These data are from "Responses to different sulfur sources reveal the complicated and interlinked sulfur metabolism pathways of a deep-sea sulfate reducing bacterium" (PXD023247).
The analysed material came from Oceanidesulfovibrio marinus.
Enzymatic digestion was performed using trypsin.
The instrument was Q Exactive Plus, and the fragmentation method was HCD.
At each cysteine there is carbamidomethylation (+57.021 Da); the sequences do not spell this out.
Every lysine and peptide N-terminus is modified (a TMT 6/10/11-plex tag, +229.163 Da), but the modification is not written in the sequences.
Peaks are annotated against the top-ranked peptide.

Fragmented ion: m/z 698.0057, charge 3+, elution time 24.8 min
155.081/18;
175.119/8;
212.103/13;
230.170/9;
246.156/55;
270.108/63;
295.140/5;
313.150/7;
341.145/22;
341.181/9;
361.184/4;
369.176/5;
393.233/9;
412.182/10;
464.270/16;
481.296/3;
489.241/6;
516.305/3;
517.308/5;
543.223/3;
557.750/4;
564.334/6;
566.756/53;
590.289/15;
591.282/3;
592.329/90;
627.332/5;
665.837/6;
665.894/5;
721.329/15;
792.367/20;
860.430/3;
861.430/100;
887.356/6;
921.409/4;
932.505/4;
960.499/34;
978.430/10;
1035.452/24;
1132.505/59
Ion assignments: 175.119 (y(1)), 246.156 (y(2)), 361.184 (y(3)), 489.241 (y(4)), 590.289 (y(5)), 721.329 (y(6)), 792.367 (y(7)), 921.409 (y(8)), 978.430 (y(9)), 1035.452 (y(10)), 1132.505 (y(11)), 566.756 (y(11)²⁺), 393.233 (b(1)), 464.270 (b(2)), 592.329 (b(3)), 861.430 (b(6)), 960.499 (b(7)), 557.750 (y(11)-H2O²⁺), 564.334 (a(3)), 932.505 (a(7)), 155.081 (int PG), 212.103 (int PGG), 270.108 (int PGD), 341.145 (int PGGE), 369.176 (int PGDV), 412.182 (int PGGEA), 543.223 (int PGGEAM), 230.170 (whole tag)
Peptide candidates: {"YAQPGDVPGGEAMTQDAR": 0.99}
Mods: only the fixed ones; Calculated monoisotopic mass: 2090.9894 Da; Matched intensity: 92%; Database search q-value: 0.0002; Neutral mass: 2090.995 Da; Order not shown by the fragments: P4-D6